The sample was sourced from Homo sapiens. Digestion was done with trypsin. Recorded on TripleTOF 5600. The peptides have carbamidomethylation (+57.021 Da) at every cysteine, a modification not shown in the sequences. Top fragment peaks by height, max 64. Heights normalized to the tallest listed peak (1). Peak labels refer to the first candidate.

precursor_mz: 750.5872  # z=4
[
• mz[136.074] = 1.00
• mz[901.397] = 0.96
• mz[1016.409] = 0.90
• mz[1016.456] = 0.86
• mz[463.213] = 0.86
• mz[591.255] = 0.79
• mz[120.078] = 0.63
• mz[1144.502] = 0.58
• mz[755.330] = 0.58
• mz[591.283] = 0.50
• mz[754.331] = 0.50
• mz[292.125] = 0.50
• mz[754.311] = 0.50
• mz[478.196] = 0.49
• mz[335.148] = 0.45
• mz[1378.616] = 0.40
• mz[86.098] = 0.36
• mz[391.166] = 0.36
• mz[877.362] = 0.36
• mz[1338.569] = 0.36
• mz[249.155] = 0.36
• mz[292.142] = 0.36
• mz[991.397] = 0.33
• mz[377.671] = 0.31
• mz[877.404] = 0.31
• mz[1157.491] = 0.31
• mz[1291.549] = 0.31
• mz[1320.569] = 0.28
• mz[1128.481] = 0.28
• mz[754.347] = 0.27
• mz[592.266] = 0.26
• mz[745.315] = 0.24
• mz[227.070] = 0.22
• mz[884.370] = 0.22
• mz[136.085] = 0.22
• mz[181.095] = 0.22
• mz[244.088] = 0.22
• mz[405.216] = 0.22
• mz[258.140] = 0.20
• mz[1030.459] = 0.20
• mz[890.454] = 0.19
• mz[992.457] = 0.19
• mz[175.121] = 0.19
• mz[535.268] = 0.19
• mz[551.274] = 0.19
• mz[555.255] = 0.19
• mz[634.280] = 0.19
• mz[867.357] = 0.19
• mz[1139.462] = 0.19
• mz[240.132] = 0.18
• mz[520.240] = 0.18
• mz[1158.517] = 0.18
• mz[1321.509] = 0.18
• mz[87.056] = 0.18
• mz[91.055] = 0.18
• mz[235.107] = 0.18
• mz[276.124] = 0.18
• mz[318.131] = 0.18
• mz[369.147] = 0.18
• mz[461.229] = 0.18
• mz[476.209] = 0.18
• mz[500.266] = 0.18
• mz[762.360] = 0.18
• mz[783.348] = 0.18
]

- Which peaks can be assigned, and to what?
  175.121 = y1 +R | 335.148 = y2 +C | 463.213 = y3 +Q | 754.331 = y5 +YQ | 377.671 = y5^2 | 901.397 = y6 +F | 1016.409 = y7 +D | 1144.502 = y8 +Q | 1291.549 = y9 +F | 292.125 = b2 +YQ | 405.216 = b3 +L | 520.240 = b4 +D | 634.280 = b5 +N | 877.362 = b7 +QD | 991.397 = b8 +N | 1338.569 = b11 +PSY | 884.370 = y6-NH3 | 745.315 = b6-NH3 | 1157.491 = b10-H2O | 1320.569 = b11-H2O | 1321.509 = b11-NH3 | 235.107 = internal-SF | 478.196 = internal-SFQD | 86.098 = imm. L/I | 87.056 = imm. N | 120.078 = imm. F | 136.074 = imm. Y

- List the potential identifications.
  YQLDNQDNPSYIGLSFQDFYQQCR
Estimated probability: 99%
Other candidates: -

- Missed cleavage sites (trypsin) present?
  None were missed.